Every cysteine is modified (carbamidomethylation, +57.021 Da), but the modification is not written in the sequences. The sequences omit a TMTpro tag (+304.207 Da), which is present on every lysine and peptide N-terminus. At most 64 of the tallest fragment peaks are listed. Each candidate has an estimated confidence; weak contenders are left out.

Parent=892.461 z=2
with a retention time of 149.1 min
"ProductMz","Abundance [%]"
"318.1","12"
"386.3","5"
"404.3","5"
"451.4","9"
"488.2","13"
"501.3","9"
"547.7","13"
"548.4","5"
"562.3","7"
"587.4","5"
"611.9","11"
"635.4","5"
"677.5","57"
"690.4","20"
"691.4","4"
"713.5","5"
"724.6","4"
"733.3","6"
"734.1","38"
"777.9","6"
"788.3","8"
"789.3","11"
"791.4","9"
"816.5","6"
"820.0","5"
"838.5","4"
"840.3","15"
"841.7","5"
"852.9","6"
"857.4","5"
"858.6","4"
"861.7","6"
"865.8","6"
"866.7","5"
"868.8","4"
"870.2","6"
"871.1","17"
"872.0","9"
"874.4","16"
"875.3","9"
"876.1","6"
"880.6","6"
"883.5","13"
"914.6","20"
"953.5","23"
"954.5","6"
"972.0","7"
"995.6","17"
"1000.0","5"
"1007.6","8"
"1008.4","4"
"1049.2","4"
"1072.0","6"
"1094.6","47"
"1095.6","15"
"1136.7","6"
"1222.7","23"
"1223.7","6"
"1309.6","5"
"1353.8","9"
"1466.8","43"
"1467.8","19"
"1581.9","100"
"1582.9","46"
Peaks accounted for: 318.1 [y_3], 404.3 [b_1], 562.3 [y_5], 690.4 [y_6], 691.4 [y_6 isotope], 789.3 [y_7], 883.5 [p-18^2], 995.6 [b_6], 1094.6 [b_7], 1095.6 [b_7 isotope], 1222.7 [b_8], 1223.7 [b_8 isotope], 1353.8 [b_9], 1466.8 [b_10], 1467.8 [b_10 isotope], 1581.9 [b_11], 1582.9 [b_11 isotope]
Shortlist: {"VYEEGLVQMLDPS": "99%"}
Modified residues: only the fixed ones
Calculated monoisotopic mass: 1782.9034 Da
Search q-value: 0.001
Protein: Tyrosine-protein phosphatase non-receptor type 3 (PTPN3, P26045)
Location: 901-913
Taxon: Homo sapiens
Order not shown by the fragments: Y2-L6, P12-S13

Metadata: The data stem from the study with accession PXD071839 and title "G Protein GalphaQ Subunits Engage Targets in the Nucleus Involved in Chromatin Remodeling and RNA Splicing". Sample from Homo sapiens. Proximity labeling screen to identify signaling partners of the G protein alpha subunit Galphaq in HEK293A cells using TurboID fused to wild-type or constitutively active (Q209L) Galphaq, with a plasma membrane-targeted TurboID-CaaX as a non-specific control, each in triplicate. Biotinylated proteins were captured by streptavidin and quantified by TMT10plex multiplexed LC-MS/MS. Sample details: strain: HEK293A; material: cells; extract: streptavidin pulldown of biotinylated proteins; multiplexed conditions: Galphaq(Q209L)-TurboID, Galphaq(wild type)-TurboID, TurboID-CaaX control. Digestion of the proteins employed trypsin. The spectra come from Orbitrap Fusion, and fragmentation was by CID. Low-resolution MS/MS; allow 0.5 m/z on fragment masses.